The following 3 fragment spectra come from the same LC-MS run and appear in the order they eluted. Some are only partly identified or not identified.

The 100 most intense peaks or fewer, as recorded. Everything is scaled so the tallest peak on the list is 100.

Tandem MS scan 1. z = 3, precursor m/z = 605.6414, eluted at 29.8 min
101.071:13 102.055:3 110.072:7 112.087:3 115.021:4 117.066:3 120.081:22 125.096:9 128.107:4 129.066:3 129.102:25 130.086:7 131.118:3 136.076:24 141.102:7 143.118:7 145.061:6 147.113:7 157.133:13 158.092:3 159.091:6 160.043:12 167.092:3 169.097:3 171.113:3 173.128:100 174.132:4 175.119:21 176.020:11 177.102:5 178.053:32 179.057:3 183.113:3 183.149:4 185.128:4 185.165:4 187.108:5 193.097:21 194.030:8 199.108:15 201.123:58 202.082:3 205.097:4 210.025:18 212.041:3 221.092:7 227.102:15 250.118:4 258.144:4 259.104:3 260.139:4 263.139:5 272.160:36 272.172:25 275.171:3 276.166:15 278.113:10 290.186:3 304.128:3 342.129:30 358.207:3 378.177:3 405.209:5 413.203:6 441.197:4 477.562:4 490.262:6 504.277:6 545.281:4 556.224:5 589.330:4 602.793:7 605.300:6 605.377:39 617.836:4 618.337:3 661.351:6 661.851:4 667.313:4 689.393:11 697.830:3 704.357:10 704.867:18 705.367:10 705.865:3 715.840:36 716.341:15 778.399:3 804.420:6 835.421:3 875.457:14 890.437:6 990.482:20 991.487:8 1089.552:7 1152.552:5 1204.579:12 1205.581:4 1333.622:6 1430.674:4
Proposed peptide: TVALPEDVDADK[Carbamidomethyl]VETR - 0.90
Elemental formula: C76H127N21O30
Intensity explained: 50%
Bond coverage: 14 of 15
Fragment ions:
y1: 175.119
y2: 276.166
y3: 405.209
y4: 504.277
y5: 689.393
y6: 804.420
y7: 875.457
y8: 990.482
y9: 1089.552
y9++: 545.281
y10: 1204.579
y10++: 602.793
y11: 1333.622
y11++: 667.313
y12: 1430.674
y12++: 715.840
b2: 201.123
b3: 272.160
y1-NH3: 158.092
b2-H2O: 183.113
a2: 173.128
VA-CO internal: 143.118
AL-CO internal: 157.133
VA internal: 171.113
AL internal: 185.128
PE-CO internal: 199.108
PE internal: 227.102
PED internal: 342.129
PEDV internal: 441.197
PEDVD internal: 556.224
E immonium: 102.055
R-NH3 immonium: 112.087
a2 iso1: 174.132
y12++ iso1: 716.341
y8 iso1: 991.487
y10 iso1: 1205.581

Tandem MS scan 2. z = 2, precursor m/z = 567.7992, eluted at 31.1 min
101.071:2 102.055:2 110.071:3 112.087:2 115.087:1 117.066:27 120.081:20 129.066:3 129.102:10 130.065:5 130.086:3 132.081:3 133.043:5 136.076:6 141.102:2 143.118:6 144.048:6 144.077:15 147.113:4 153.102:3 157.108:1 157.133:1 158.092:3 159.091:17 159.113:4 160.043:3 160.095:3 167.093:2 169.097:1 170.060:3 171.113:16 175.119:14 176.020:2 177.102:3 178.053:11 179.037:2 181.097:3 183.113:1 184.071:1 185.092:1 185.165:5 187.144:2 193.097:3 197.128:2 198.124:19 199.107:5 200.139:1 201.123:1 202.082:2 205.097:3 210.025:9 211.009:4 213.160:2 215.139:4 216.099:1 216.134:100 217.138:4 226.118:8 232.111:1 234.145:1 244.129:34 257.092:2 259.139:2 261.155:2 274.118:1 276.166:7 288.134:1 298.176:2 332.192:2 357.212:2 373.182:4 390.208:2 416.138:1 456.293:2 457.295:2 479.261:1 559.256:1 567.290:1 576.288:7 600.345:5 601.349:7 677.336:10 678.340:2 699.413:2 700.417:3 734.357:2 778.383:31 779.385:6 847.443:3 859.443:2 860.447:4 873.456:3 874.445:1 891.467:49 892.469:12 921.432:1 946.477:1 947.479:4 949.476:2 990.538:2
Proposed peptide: [Carbamidomethyl]-SVITTWNTR - 0.75
Fragment ions:
y1: 175.119
y2: 276.166
y3: 390.208
y4: 576.288
y5: 677.336
y6: 778.383
y7: 891.467
y8: 990.538
b2: 244.129
b3: 357.212
y1-H2O: 157.108
y1-NH3: 158.092
y2-NH3: 259.139
y3-NH3: 373.182
y4-NH3: 559.256
y7-H2O: 873.456
y7-NH3: 874.445
b2-H2O: 226.118
a1: 117.066
a2: 216.134
VI-CO internal: 185.165
IT-CO internal: 187.144
IT-H2O internal: 197.128
VI internal: 213.160
IT internal: 215.139
NT internal: 216.099
TW internal: 288.134
R-NH3 immonium: 112.087
W immonium: 159.091
W immonium iso1: 160.095
a2 iso1: 217.138
y5 iso1: 678.340
y6 iso1: 779.385
y7 iso1: 892.469

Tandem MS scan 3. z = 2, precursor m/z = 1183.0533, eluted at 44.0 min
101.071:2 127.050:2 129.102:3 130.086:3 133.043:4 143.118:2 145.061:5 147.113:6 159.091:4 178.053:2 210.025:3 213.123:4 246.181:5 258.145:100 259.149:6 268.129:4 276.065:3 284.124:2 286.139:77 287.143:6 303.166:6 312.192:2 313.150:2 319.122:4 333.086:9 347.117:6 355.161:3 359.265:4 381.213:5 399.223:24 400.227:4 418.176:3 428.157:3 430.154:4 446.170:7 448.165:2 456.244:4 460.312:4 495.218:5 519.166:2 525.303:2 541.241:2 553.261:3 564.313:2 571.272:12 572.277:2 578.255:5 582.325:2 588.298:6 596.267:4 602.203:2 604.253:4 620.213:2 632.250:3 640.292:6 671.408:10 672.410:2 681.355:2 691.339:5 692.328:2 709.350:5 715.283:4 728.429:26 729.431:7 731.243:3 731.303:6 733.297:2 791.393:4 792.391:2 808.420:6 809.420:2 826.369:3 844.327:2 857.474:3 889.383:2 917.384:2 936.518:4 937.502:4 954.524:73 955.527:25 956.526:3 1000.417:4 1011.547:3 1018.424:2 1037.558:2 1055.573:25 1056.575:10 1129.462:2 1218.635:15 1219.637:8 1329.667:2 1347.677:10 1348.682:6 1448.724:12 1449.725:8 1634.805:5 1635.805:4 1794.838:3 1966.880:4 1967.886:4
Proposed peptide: [Carbamidomethyl]-DILGDC[Carbamidomethyl]WTEYTPEGPNTLVK - 0.60; else D[Carbamidomethyl]ILGDC[Carbamidomethyl]WTEYTPEGPNTLVK - 0.10
Too few site-determining ions to place the modification firmly.
Fragment ions, taking the likeliest candidate:
y1: 147.113
y2: 246.181
y3: 359.265
y4: 460.312
y6: 671.408
y7: 728.429
y8: 857.474
y9: 954.524
y10: 1055.573
y11: 1218.635
y12: 1347.677
y13: 1448.724
y14: 1634.805
y15: 1794.838
y17: 1966.880
b2: 286.139
b3: 399.223
b4: 456.244
b5: 571.272
b6: 731.303
b7: 917.384
b8: 1018.424
y1-H2O: 129.102
y1-NH3: 130.086
y9-H2O: 936.518
y9-NH3: 937.502
y10-H2O: 1037.558
y12-H2O: 1329.667
b2-H2O: 268.129
b3-H2O: 381.213
b5-H2O: 553.261
b8-H2O: 1000.417
b9-H2O: 1129.462
a1: 145.061
a2: 258.145
a7: 889.383
DC[Carbamidomethyl] internal: 276.065
PEG internal: 284.124
PNT internal: 313.150
C[Carbamidomethyl]W-CO internal: 319.122
GDC[Carbamidomethyl] internal: 333.086
C[Carbamidomethyl]W internal: 347.117
C[Carbamidomethyl]WT-H2O internal: 430.154
LGDC[Carbamidomethyl] internal: 446.170
C[Carbamidomethyl]WT internal: 448.165
PEGPN internal: 495.218
GDC[Carbamidomethyl]W internal: 519.166
PNTLV internal: 525.303
PEGPNT internal: 596.267
C(cam) immonium: 133.043
W immonium: 159.091
a2 iso1: 259.149
b2 iso1: 287.143
b3 iso1: 400.227
b5 iso1: 572.277
y6 iso1: 672.410
y7 iso1: 729.431
y9 iso1: 955.527
y9 iso2: 956.526
y10 iso1: 1056.575
y11 iso1: 1219.637
y12 iso1: 1348.682
y13 iso1: 1449.725
y14 iso1: 1635.805
y17 iso1: 1967.886

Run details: Sample origin: Macrostomum lignano. The study identifies the proteins behind temporary adhesion in the flatworm Macrostomum lignano. Adhesive footprints from intact and tail-amputated worms, deglycosylated tail tissue, and lectin PNA pull-downs with blocked-lectin controls were analysed by LC-MS/MS after digestion with different proteases. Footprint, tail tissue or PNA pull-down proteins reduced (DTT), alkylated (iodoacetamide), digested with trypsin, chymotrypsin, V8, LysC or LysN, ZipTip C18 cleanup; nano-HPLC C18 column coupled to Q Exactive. Conditions of this sample: strain: DV1; material: adhesive footprints. Protease for the digest: trypsin. Recorded with HCD fragmentation (instrument: Q Exactive).